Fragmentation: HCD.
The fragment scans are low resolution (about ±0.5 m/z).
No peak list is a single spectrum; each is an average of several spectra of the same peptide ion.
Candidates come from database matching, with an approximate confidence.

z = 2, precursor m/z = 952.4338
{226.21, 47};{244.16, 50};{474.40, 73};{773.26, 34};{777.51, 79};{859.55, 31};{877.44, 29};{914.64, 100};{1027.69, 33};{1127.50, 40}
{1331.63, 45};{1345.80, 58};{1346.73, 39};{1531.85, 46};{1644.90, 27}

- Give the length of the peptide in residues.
  17 residues long.

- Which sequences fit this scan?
  1. DEQGEGC[+57.0215]TIHGFVNVNK: confident

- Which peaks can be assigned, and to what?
  y4 474.40; b14^2 773.26; y7 777.51; b8 877.44; y8 914.64; y9 1027.69; b10 1127.50; b12 1331.63; y12 1345.80; y12 isotope 1346.73; y14 1531.85

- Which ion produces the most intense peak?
  You are looking at y8 at m/z 914.64, which corresponds to the last 8 residues (HGFVNVNK), charge 1+.

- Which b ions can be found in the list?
  b8, b10, b12 and b14.

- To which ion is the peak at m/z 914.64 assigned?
  Assignment for m/z 914.64: y8, i.e. the last 8 residues (HGFVNVNK), charge 1+.

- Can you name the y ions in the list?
  y4, y7, y8, y9, y12 and y14.